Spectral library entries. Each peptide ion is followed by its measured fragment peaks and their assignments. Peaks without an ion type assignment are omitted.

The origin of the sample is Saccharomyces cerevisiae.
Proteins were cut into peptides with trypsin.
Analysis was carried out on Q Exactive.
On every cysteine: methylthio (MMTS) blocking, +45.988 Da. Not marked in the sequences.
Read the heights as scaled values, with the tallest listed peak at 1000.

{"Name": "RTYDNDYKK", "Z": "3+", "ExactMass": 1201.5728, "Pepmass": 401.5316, "msms": [[84.081,529,"imm. K-17"],[87.056,116,"imm. N"],[88.040,372,"imm. D"],[129.102,636,"y_1-18"],[130.086,65,"y_1-17"],[136.076,1000,"imm. Y"],[147.113,243,"y_1"],[219.639,216,"y_3^2"],[230.076,78,"int DN"],[258.157,390,"b_2"],[275.206,71,"y_2"],[292.164,70,"int YK"],[421.220,406,"b_3"],[438.269,80,"y_3"],[536.246,512,"b_4"],[553.300,259,"y_4"],[650.299,87,"b_5"],[765.323,82,"b_6"]]}
Estimated confidence: near certain

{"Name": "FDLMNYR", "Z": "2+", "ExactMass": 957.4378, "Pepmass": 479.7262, "msms": [[86.097,1000,"imm. L/I"],[87.056,54,"imm. N"],[120.081,436,"imm. F"],[136.076,89,"imm. Y"],[158.092,35,"y_1-17"],[175.119,148,"y_1"],[235.107,63,"a_2"],[263.101,76,"b_2"],[452.220,65,"y_3"],[583.263,109,"y_4"],[696.347,140,"y_5"],[811.367,91,"y_6"]]}
Estimated confidence: near certain